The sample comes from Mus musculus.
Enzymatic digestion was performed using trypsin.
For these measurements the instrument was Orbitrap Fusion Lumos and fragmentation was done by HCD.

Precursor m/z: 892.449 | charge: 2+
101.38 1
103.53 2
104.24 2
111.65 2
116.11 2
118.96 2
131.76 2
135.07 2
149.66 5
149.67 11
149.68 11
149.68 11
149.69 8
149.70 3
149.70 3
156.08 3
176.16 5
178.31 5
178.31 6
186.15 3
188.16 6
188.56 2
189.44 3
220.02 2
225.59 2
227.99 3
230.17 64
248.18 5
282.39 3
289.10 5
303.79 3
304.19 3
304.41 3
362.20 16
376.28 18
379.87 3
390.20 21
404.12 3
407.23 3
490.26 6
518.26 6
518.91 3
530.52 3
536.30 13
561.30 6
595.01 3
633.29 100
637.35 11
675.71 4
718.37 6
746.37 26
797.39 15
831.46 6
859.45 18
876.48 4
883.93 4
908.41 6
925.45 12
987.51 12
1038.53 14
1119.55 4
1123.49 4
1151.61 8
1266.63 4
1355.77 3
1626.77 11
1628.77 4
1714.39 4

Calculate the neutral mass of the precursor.
Result 1782.883 Da; calc: (m/z − 1.00728) × 2.

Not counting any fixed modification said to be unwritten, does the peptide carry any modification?
Yes, the peptide bears a TMT 6/10/11-plex tag on the N-terminus, carbamidomethylation on C1, carbamidomethylation on C7, carbamidomethylation on C9 and a TMT 6/10/11-plex tag on K10.

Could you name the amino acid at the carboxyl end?
The residue is lysine (K).

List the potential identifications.
[TMT6plex]-C[Carbamidomethyl]QDILQC[Carbamidomethyl]TC[Carbamidomethyl]K[TMT6plex], 0.99

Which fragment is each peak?
633.29 is b3; 230.17 is tag ion; 746.37 is b4; 390.20 is b1; 859.45 is b5; 376.28 is y1; 362.20 is a1; 797.39 is y4; 1038.53 is y6; 536.30 is y2; 987.51 is b6; 925.45 is y5; 637.35 is y3; 1151.61 is y7; 908.41 is y5-NH3; 718.37 is a4; 518.26 is b2; 490.26 is a2; 831.46 is a5; 289.10 is int(QC[Carbamidomethyl]); 883.93 is precursor-NH3++; 1266.63 is y8

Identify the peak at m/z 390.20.
The annotation at m/z 390.20 is b1, which stands for the first residue (C), charge 1+.

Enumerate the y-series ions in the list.
y1, y2, y3, y4, y5, y6, y7 and y8.

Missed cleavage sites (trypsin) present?
No missed cleavages.

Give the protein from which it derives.
Mucin-13 (Muc13, P19467), residues 402 to 411.